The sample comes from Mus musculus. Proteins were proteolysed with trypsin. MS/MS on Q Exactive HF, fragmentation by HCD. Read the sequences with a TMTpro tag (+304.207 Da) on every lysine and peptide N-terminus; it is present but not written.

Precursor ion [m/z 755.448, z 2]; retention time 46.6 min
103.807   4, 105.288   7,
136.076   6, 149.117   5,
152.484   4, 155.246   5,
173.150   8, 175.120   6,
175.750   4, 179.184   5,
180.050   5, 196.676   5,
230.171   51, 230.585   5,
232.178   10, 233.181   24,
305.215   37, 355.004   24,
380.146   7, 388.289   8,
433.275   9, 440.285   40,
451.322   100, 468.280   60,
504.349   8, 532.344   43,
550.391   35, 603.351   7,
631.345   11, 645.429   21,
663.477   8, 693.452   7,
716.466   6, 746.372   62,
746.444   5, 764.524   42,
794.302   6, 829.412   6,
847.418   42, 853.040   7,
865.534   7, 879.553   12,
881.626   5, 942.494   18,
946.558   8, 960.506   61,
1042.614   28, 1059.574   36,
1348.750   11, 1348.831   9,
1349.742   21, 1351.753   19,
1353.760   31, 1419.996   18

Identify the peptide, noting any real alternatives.
YYDTLVK
Confidence in the match: near certain, 99%
Alternatives: n/a

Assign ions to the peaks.
136.076: Y immonium, 305.215: intact tag, 380.146: internal YDT, 451.322: y(1), 468.280: b(1), 550.391: y(2), 603.351: a(2), 631.345: b(2), 663.477: y(3), 746.372: b(3), 746.444: precursor-H2O++, 764.524: y(4), 829.412: b(4)-H2O, 847.418: b(4), 879.553: y(5), 942.494: b(5)-H2O, 960.506: b(5), 1042.614: y(6), 1059.574: b(6)

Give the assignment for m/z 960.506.
The annotation at m/z 960.506 is b(5), which stands for the first 5 residues (YYDTL), charge 1+.

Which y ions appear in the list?
y1, y2, y3, y4, y5 and y6.

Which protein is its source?
Ras GTPase-activating-like protein IQGAP2 (Iqgap2, Q3UQ44), residues 579 to 585.